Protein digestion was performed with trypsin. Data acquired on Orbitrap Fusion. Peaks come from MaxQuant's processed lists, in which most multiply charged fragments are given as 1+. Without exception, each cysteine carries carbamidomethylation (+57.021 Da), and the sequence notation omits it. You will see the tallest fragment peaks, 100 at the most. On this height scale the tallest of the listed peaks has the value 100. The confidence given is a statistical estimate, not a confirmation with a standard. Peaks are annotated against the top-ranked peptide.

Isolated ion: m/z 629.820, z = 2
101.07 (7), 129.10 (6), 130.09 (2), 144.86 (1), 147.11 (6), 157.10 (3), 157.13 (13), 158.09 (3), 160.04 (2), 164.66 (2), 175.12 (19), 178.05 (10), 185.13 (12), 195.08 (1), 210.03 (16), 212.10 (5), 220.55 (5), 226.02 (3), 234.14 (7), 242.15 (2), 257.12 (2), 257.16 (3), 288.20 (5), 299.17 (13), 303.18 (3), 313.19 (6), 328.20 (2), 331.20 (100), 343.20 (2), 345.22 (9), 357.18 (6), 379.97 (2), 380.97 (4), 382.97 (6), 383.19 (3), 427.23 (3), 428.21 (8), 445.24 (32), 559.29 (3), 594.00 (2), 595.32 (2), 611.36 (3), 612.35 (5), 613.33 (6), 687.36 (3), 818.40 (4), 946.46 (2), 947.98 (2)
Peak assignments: 175.12: y1+ | 303.18: y3+ | 559.29: y5+ | 687.36: y6+ | 818.40: y7+ | 946.46: y8+ | 185.13: b2+ | 313.19: b3+ | 158.09: y1-NH3+ | 157.13: a2+ | 101.07: Q immonium
Leading candidate: ALQQMQQQAGR
Estimated confidence: almost certain
Modifications: none
Cleavages seen: 7 of 10
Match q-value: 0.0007
Measured neutral mass: 1257.625 Da
Order taken from the database: A1-L2, A9-G10